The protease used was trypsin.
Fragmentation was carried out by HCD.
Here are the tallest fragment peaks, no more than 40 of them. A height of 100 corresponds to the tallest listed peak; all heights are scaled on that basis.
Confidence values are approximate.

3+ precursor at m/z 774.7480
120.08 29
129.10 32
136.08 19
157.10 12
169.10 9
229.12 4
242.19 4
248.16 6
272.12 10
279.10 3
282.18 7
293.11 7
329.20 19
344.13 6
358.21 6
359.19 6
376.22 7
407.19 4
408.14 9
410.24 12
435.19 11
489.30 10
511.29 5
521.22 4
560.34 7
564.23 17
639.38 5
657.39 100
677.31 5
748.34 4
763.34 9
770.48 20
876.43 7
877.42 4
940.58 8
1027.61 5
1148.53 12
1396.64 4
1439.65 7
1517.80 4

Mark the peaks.
y2 = 248.16, y3 = 376.22, y4 = 489.30, y5 = 560.34, y6 = 657.39, y6++ = 329.20, y7 = 770.48, y9 = 940.58, y10 = 1027.61, y14 = 1517.80, b1 = 157.10, b2 = 272.12, b3 = 435.19, b4 = 564.23, b5 = 677.31, b9 = 1148.53, b12 = 1439.65, y3-H2O = 358.21, y3-NH3 = 359.19, y6-H2O = 639.38, a1 = 129.10, a3 = 407.19, internal PA = 169.10, internal LK = 242.19, internal DY = 279.10, internal IPA = 282.18, internal YE = 293.11, internal PMD = 344.13, internal DYE = 408.14, internal PALQ = 410.24, internal PALQT = 511.29, internal DYEL = 521.22, F immonium = 120.08, Y immonium = 136.08

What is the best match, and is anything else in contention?
[+43.0058]-LDYELKPMDFSGIIPALQTK
Assignment confidence: highly likely

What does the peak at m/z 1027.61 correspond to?
Identity of m/z 1027.61: y10 - the last 10 residues (SGIIPALQTK), charge 1+.

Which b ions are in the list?
b1, b2, b3, b4, b5, b9 and b12.